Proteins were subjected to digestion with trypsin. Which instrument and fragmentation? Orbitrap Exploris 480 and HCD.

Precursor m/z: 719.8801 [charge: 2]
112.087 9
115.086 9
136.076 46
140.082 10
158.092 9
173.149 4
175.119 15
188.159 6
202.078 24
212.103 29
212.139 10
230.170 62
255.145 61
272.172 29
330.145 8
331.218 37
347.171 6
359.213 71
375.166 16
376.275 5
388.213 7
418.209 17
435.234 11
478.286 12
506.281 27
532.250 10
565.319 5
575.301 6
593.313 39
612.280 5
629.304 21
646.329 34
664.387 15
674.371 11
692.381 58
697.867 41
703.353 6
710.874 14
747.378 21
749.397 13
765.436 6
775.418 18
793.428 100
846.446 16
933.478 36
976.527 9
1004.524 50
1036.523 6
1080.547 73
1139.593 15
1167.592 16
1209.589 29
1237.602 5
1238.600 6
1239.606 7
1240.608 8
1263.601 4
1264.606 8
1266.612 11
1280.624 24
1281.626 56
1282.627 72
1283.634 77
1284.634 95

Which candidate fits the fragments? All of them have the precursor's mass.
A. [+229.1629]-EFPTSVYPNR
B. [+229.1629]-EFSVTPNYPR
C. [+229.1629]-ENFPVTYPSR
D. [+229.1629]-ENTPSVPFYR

The answer is B. Matched b and y ions stand at 5 for A, 15 for B, 3 for C and 3 for D.

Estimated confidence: 0.99
Annotated peaks:
112.09,imm. R-NH3
136.08,imm. Y
158.09,y1-NH3
175.12,y1
212.10,internal PN
230.17,cleaved tag
255.15,y2-NH3
272.17,y2
331.22,a1
359.21,b1
375.17,internal PNY
418.21,y3-NH3
435.23,y3
478.29,a2
506.28,b2
532.25,y4-NH3
565.32,a3
575.30,b3-H2O
593.31,b3
629.30,y5-NH3
646.33,y5
664.39,a4
674.37,b4-H2O
692.38,b4
710.87,parent-H2O 2+
747.38,y6
765.44,a5
775.42,b5-H2O
793.43,b5
846.45,y7
933.48,y8
976.53,a7
1004.52,b7
1080.55,y9
1139.59,a8
1167.59,b8